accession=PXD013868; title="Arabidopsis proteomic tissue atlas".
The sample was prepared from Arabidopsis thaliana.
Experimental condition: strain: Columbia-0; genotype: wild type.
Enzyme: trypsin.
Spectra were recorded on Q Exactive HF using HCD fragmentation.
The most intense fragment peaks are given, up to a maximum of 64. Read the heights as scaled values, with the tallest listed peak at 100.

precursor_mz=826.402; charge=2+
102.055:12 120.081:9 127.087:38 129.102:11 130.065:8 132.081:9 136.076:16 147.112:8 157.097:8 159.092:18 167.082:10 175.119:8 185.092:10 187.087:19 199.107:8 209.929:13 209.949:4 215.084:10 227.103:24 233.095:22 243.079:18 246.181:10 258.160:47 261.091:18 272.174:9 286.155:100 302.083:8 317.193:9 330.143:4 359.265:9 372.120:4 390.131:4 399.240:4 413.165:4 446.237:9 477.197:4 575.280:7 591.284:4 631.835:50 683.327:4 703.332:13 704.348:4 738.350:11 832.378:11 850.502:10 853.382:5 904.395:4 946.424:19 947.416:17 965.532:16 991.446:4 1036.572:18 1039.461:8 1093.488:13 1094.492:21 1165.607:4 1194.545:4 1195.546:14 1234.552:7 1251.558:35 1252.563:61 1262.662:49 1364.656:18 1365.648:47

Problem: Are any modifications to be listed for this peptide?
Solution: None to report.

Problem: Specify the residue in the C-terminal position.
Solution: Lysine (K)

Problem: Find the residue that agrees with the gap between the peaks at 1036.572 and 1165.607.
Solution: The residue matching the gap of 129.035 is glutamate (E), residue mass 129.043.

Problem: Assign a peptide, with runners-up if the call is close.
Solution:
1) EMEPEADTYNIIVK, strong, 90%

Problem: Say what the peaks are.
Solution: a1 at 102.06, y1-H2O at 129.10, immonium Y at 136.08, y1 at 147.11, a2 at 233.10, b2-H2O at 243.08, y2 at 246.18, b2 at 261.09, y3 at 359.27, b3-H2O at 372.12, b3 at 390.13, PEAD internal at 413.17, y11^2 at 631.84, y7 at 850.50, y8 at 965.53, y9 at 1036.57, y10 at 1165.61, y11 at 1262.66

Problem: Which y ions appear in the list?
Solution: y1, y2, y3, y7, y8, y9, y10 and y11.

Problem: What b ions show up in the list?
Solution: b2 and b3.

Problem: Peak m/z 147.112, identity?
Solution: For m/z 147.112, the assignment is y1: the last residue (K), charge 1+.

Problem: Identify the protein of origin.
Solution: Pentatricopeptide repeat-containing protein At5g12100, mitochondrial (At5g12100, Q9FMQ1), residues 730 to 743; the same sequence is also encoded elsewhere (other genes: 2).